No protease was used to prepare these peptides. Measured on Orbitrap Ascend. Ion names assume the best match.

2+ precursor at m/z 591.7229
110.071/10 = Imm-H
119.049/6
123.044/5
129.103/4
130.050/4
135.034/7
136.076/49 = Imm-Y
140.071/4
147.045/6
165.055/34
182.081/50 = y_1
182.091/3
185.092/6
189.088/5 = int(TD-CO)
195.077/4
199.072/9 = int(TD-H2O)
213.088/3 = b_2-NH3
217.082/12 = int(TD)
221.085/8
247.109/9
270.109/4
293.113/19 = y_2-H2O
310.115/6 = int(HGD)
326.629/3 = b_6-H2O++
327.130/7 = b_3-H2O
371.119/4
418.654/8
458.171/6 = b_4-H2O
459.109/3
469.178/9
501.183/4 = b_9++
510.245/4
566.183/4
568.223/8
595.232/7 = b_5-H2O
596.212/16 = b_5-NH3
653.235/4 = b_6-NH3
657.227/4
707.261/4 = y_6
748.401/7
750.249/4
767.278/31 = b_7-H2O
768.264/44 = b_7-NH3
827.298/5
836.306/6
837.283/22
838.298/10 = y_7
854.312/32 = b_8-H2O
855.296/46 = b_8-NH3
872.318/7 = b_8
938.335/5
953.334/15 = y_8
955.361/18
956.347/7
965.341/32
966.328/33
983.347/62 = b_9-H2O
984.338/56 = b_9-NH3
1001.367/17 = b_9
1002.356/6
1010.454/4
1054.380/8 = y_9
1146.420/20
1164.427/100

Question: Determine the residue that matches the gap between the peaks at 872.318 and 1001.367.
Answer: Taking the difference yields 129.049, in agreement with glutamate (E), residue mass 129.043.

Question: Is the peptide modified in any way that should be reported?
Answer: None to report.

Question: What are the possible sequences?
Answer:
1. QTDMHGDSEY | firm, 99%

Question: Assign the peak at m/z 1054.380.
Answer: That's y_9 at m/z 1054.380, in other words the last 9 residues (TDMHGDSEY), charge 1+.

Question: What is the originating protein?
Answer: Calreticulin (CALR, P27797), residues 119 to 128.

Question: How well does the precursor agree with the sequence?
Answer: With a calculated m/z of 591.7220, the error comes to +1.5 ppm.